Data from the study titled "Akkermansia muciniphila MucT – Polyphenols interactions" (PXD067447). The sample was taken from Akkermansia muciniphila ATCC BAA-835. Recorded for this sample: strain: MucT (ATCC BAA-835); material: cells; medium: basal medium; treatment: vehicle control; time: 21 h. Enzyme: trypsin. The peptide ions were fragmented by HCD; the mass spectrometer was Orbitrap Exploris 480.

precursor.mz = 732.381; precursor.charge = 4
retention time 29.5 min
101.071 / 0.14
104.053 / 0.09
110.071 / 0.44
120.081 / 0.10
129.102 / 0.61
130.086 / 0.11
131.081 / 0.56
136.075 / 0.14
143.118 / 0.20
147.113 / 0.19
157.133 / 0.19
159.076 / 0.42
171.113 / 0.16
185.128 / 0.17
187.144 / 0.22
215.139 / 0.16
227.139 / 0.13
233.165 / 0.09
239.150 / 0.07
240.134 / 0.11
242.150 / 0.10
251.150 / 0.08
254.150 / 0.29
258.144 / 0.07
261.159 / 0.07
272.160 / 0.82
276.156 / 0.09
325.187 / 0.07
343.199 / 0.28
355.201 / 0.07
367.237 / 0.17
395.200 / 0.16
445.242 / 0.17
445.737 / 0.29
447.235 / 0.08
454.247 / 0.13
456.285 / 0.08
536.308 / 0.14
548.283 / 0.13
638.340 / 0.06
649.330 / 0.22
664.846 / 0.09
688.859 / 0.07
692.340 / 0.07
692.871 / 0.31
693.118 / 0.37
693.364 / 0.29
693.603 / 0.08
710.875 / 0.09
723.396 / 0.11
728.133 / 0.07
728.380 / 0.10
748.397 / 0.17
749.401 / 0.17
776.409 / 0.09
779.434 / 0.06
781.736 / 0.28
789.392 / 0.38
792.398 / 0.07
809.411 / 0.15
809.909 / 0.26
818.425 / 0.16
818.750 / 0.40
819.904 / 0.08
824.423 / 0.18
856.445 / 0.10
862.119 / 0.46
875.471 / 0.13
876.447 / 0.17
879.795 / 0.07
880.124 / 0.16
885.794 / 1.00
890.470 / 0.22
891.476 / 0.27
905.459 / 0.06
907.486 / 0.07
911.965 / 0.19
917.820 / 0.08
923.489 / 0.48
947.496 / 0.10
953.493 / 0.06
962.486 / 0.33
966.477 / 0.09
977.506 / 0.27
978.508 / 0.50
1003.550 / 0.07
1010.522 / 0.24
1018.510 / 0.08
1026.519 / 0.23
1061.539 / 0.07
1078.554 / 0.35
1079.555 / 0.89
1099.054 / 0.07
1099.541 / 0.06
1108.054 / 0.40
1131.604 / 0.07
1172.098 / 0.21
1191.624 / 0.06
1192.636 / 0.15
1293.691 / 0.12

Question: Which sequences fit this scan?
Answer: SALALQKYQTALTRTEEDQKDFLEK
Estimated probability: 90%

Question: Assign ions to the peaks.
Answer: 147.113 [y1]; 276.156 [y2]; 536.308 [y4]; 779.434 [y6]; 907.486 [y7]; 454.247 [y7²⁺]; 819.904 [y13²⁺]; 876.447 [y14²⁺]; 911.965 [y15²⁺]; 962.486 [y16²⁺]; 1026.519 [y17²⁺]; 1108.054 [y18²⁺]; 1172.098 [y19²⁺]; 781.736 [y19³⁺]; 824.423 [y20³⁺]; 862.119 [y21³⁺]; 885.794 [y22³⁺]; 923.489 [y23³⁺]; 692.871 [y23⁴⁺]; 159.076 [b2]; 272.160 [b3]; 343.199 [b4]; 456.285 [b5]; 1003.550 [b9]; 1010.522 [b18²⁺]; 129.102 [y1-H2O]; 130.086 [y1-NH3]; 258.144 [y2-H2O]; 890.470 [y7-NH3]; 445.242 [y7-H2O²⁺]; 445.737 [y7-NH3²⁺]; 953.493 [y16-H2O²⁺]; 1099.054 [y18-H2O²⁺]; 1099.541 [y18-NH3²⁺]; 254.150 [b3-H2O]; 325.187 [b4-H2O]; 131.081 [a2]; 728.133 [p-NH3⁴⁺]; 157.133 [int(AL-CO)]; 185.128 [int(AL)]; 187.144 [int(LT-CO)]; 215.139 [int(LT)]; 233.165 [int(FL-CO)]; 242.150 [int(LQ)]; 261.159 [int(FL)]; 101.071 [imm Q]; 120.081 [imm F]; 136.075 [imm Y]; 693.118 [y23⁴⁺ 13C]; 693.364 [y23⁴⁺ 13C2]; 728.380 [p-NH3⁴⁺ 13C]
Probably mixed in: GITITSAAVTTNWK (2+), giving 171.113 [b2]; 447.235 [y3]; 548.283 [y4]; 649.330 [y5]; 748.397 [y6]; 977.506 [y9]; 1078.554 [y10]